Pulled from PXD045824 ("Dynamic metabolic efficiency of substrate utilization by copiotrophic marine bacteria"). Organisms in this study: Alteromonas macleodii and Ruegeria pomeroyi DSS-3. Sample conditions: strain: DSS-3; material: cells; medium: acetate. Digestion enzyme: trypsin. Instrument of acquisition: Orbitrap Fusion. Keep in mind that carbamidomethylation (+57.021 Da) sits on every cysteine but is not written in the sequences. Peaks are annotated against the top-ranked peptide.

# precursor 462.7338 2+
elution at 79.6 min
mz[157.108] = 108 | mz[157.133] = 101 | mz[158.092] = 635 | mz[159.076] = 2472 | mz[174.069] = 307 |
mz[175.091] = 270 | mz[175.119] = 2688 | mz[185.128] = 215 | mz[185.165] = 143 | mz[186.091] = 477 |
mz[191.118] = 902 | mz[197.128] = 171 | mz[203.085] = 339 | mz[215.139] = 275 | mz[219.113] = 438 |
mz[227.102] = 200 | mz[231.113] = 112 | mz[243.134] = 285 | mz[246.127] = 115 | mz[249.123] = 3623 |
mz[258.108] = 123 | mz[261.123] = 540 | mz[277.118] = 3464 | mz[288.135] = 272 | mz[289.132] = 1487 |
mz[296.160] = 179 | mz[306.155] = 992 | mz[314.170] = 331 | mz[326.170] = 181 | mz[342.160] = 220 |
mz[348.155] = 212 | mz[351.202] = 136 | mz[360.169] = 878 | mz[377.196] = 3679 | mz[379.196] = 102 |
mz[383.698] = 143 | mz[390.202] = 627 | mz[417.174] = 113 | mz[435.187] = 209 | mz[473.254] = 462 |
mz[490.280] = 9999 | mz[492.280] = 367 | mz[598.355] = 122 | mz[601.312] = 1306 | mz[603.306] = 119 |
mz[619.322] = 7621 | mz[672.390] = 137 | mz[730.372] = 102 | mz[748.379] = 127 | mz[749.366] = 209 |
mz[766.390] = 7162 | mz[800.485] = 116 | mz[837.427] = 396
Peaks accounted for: 490.280 is y4; 619.322 is y5; 766.390 is y6; 377.196 is y3; 249.123 is int. FE-CO; 277.118 is int. FE; 175.119 is y1; 159.076 is b2; 289.132 is y2-NH3; 601.312 is y5-H2O; 191.118 is int. AF-CO; 360.169 is y3-NH3; 158.092 is y1-NH3; 390.202 is int. FEL; 473.254 is y4-NH3; 219.113 is int. AF; 837.427 is y7; 203.085 is int. AM; 314.170 is int. ELA; 243.134 is int. EL; 215.139 is int. EL-CO; 288.135 is b3-H2O; 175.091 is int. AM-CO; 185.128 is int. LA; 348.155 is int. AFE; 749.366 is y6-NH3; 435.187 is b4; 296.160 is int. ELA-H2O; 383.698 is y6++; 748.379 is y6-H2O; 417.174 is b4-H2O; 157.108 is y1-H2O; 157.133 is int. LA-CO
Proposed peptide: SAFELAMR - 99%
Modified residues: none
Matched intensity: 91%
Cleavages seen: 6 of 7
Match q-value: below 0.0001
Source protein: 3-isopropylmalate dehydrogenase (leuB, Q5LWZ5)
Taxon: Ruegeria pomeroyi
Order not fixed by the main ion series: A6-M7